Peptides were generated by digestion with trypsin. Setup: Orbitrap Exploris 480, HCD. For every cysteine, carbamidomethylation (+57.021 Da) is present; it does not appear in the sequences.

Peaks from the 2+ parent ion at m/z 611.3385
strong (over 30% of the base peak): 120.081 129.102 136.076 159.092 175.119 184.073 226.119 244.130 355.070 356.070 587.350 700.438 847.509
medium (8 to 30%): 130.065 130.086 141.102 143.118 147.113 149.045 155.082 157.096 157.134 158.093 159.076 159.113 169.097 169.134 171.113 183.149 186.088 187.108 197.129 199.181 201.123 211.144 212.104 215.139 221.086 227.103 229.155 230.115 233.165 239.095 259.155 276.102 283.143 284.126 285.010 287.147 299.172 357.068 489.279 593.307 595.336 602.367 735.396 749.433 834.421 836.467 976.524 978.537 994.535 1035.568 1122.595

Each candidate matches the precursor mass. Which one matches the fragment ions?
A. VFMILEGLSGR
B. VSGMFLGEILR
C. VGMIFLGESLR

B. Matched b and y ions stand at 3 for A, 9 for B and 3 for C.

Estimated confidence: near certain, 99%
Ion assignments: 175.119 -> y1 +R | 587.350 -> y5 | 700.438 -> y6 +L | 847.509 -> y7 +F | 978.537 -> y8 +M | 1035.568 -> y9 +G | 1122.595 -> y10 +S | 187.108 -> b2 +VS | 244.130 -> b3 +G | 158.093 -> y1-17 | 169.097 -> b2-18 | 226.119 -> b3-18 | 159.113 -> a2 | 276.102 -> internal SGM | 120.081 -> Imm-F